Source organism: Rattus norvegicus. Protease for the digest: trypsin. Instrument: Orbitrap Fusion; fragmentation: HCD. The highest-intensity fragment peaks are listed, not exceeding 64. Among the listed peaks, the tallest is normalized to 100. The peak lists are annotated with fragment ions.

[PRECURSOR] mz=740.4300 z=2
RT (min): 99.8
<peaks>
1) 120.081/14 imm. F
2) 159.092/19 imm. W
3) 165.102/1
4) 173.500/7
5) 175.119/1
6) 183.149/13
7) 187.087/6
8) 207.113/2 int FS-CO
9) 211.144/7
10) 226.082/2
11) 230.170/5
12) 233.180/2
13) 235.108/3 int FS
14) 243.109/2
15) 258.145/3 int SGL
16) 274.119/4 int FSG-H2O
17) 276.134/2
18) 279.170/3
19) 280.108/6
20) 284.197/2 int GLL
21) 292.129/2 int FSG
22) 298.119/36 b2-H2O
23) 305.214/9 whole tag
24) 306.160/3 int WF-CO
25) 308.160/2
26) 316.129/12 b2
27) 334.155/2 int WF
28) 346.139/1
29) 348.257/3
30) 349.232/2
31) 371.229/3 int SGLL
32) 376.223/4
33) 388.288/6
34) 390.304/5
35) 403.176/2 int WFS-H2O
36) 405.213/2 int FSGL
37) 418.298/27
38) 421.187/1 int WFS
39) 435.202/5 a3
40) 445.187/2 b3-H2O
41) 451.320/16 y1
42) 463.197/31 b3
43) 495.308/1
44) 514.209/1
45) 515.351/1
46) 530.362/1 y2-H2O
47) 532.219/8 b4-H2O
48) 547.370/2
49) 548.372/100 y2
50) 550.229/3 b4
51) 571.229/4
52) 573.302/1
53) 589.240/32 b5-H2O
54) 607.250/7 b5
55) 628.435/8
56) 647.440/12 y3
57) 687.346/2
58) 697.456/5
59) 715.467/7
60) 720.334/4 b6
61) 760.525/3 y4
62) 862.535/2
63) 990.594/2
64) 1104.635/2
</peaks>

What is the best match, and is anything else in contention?
[+42.0106]-SWFSGLLVPK[+304.2071]
Probability: 99%

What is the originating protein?
Adenylate cyclase type 6 (Adcy6, Q03343), residues 2 to 11.

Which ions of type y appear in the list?
y1, y2, y3 and y4.

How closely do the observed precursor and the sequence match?
The computed m/z is 740.4302; the error is therefore -0.2 ppm.